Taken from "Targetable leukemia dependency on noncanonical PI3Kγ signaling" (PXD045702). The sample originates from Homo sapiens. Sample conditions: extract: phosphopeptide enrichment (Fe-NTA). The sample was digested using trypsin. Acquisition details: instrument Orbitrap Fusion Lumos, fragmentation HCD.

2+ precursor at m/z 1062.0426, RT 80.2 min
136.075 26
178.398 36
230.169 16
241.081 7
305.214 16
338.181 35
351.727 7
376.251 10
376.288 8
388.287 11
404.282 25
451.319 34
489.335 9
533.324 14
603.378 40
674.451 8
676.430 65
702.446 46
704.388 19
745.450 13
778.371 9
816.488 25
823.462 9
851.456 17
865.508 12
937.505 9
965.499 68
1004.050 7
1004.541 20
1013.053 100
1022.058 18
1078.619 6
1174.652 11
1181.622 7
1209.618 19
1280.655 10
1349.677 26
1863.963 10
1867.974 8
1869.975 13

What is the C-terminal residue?
That is lysine (K).

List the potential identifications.
[TMTpro]-VEGNFNPFAS[Phospho]PQK[TMTpro] (confident)

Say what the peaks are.
  1013.053 precursor-H3PO4^2
  965.499 b6
  676.430 y3
  451.319 y1
  1349.677 b10-H3PO4
  816.488 y5-H3PO4
  404.282 b1
  704.388 b4
  1209.618 b8
  851.456 b5
  305.214 whole tag
  533.324 b2
  745.450 y4-H3PO4
  1174.652 y8-H3PO4
  1280.655 b9
  823.462 a5
  937.505 a6
  376.288 a1
  1181.622 a8

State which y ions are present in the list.
y1 and y3.

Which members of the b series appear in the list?
b1, b2, b4, b5, b6, b8 and b9.

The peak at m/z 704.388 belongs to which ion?
The ion at m/z 704.388 is b4, corresponding to the first 4 residues (VEGN), charge 1+.